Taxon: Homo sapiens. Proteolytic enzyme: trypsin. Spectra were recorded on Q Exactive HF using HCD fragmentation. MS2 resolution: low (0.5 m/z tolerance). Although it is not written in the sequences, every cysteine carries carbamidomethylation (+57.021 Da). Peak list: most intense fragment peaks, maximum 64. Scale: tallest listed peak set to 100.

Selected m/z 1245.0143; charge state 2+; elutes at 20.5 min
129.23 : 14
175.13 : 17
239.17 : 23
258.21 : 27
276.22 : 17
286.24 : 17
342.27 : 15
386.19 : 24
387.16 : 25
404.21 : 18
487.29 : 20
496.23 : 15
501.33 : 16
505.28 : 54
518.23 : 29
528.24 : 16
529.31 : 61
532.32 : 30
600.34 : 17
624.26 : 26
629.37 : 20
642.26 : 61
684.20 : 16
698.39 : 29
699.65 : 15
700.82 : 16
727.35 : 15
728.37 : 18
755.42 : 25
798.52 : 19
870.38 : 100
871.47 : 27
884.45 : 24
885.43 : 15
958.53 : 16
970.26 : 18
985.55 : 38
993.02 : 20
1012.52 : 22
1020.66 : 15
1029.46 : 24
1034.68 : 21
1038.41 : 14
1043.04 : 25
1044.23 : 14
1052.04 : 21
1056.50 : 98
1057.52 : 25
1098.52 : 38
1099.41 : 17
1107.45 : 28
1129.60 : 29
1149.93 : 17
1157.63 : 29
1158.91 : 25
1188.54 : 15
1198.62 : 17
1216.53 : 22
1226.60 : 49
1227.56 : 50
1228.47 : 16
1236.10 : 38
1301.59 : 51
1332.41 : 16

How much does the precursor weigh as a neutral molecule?
Evaluating 2 × (m/z − 1.00728) gives 2488.014 Da.

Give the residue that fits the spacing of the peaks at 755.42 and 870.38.
Here the gap is 114.96, a match for aspartate (D) with its residue mass of 115.03.

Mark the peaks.
258.21 a3 or y2-H2O | 276.22 y2 | 286.24 b3 | 386.19 y3-H2O | 404.21 y3 | 487.29 y4-H2O | 501.33 a5 | 505.28 y4 | 529.31 b5 | 642.26 y5 | 727.35 a7 | 755.42 b7 | 870.38 b8 | 871.47 b8 13C | 993.02 b18++ | 1038.41 b10-H2O | 1056.50 b10 | 1057.52 b10 13C | 1107.45 b20++ | 1157.63 b11 | 1188.54 y9 | 1216.53 y21++ or a12 | 1226.60 b12-H2O | 1227.56 b12-NH3 or y10-H2O | 1236.10 precursor-H2O++ | 1301.59 b13 | 1332.41 y11

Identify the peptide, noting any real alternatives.
GDLSRPEDADTSGPCCEHTQEK
Match probability: 0.99

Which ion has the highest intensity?
The annotation at m/z 870.38 is b8, which stands for the first 8 residues (GDLSRPED), charge 1+.

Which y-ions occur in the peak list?
y2, y3, y4, y5, y9 and y11.

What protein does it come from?
Tether containing UBX domain for GLUT4 (ASPSCR1, Q9BZE9), residues 210 to 231.